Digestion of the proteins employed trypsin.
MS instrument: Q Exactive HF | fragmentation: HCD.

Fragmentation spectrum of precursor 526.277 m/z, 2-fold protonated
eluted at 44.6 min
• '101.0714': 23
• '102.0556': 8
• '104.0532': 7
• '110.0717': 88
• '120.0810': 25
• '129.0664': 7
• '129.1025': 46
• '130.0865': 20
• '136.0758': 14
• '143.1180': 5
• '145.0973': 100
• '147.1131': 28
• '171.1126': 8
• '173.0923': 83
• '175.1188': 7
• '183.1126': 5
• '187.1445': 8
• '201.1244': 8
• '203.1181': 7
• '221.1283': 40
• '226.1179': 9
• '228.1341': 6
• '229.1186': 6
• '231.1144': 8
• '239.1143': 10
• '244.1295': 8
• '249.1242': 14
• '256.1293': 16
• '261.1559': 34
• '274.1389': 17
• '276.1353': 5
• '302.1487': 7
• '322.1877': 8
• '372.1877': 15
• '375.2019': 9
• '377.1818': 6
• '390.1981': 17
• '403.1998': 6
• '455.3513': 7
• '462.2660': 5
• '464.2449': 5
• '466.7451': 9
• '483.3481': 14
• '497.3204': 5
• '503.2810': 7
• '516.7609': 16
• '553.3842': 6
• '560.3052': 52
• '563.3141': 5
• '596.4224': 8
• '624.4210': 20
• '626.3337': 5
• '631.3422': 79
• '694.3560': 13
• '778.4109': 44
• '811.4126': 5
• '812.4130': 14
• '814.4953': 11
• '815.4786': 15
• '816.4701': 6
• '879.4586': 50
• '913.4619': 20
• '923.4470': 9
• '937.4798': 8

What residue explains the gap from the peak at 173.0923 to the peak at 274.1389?
The spacing of 101.0466 matches threonine (T), whose residue mass is 101.0477.

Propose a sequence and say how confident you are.
* TATFAGIENK (99%)

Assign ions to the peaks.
{"a2+": 145.0973, "b2+": 173.0923, "y6+": 631.3422, "y5+": 560.3052, "y8+": 879.4586, "y1-H2O+": 129.1025, "y7+": 778.4109, "internal-TF-CO": 221.1283, "y2+": 261.1559, "y1+": 147.1131, "immonium F": 120.0810, "internal-AG-CO": 101.0714, "y1-NH3+": 130.0865, "y3+": 390.1981, "b3+": 274.1389, "b3-H2O+": 256.1293, "y3-H2O+": 372.1877, "internal-TF": 249.1242, "y9-H2O++": 466.7451, "internal-TF-H2O": 231.1144, "immonium E": 102.0556, "y2-NH3+": 244.1295, "internal-GI": 171.1126, "internal-AG": 129.0664, "y4+": 503.2810, "internal-TFAG": 377.1818, "b4-H2O+": 403.1998, "internal-GI-CO": 143.1180, "internal-FAG": 276.1353}

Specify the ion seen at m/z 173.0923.
The peak at m/z 173.0923 comes from b2+, that is, the first 2 residues (TA), charge 1+.

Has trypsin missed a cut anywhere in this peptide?
None present.